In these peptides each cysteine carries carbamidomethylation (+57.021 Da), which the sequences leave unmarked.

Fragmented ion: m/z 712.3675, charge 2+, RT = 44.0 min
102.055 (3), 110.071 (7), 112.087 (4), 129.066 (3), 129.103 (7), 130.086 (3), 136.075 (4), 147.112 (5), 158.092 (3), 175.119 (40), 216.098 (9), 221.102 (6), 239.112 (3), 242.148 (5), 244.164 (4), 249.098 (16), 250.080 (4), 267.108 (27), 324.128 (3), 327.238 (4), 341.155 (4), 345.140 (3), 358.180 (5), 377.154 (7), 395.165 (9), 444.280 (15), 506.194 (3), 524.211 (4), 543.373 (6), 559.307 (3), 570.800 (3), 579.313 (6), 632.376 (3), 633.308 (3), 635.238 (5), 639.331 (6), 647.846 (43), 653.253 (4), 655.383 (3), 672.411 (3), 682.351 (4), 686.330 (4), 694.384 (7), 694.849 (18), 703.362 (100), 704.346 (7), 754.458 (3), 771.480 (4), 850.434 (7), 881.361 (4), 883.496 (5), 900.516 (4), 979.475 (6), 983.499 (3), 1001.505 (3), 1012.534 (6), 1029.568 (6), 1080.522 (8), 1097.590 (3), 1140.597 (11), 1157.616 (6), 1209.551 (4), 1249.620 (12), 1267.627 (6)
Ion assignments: y_1 +R 175.119 | y_4 +VLR 543.373 | y_5 +E 672.411 | y_6 +V 771.480 | y_7 +E 900.516 | y_8 +E 1029.568 | y_9 +Q 1157.616 | y_9^2+ 579.313 | y_10^2+ +H 647.846 | b_2 +EH 267.108 | b_3 +Q 395.165 | b_4 +E 524.211 | b_5 +E 653.253 | b_7 +VE 881.361 | b_10 +VLR 1249.620 | y_1-NH3 158.092 | y_5-NH3 655.383 | y_6-NH3 754.458 | y_7-NH3 883.496 | y_8-NH3 1012.534 | y_9-NH3 1140.597 | y_9-NH3^2+ 570.800 | y_10-NH3^2+ 639.331 | b_2-H2O 249.098 | b_3-H2O 377.154 | b_4-H2O 506.194 | b_5-H2O 635.238 | a_1 102.055 | a_2 239.112 | prec-H2O^2+ 703.362 | immonium H 110.071 | immonium R-NH3 112.087
Peptide call: EHQEEVEVLRR 0.99
Calculated monoisotopic mass: 1422.7215 Da
Intensity explained: 69%
Cleavages seen: 8 of 10
Source protein: Keratin, type I cytoskeletal 20 (Krt20, Q9D312)
Organism: Mus musculus
Precursor neutral mass: 1422.720 Da

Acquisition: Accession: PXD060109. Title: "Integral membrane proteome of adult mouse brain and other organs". Sampled organism(s): Mus musculus. Sample conditions: genotype: wild type; material: intestine; extract: integral membrane fraction (carbonate-extracted); time: adult. Protease used: trypsin.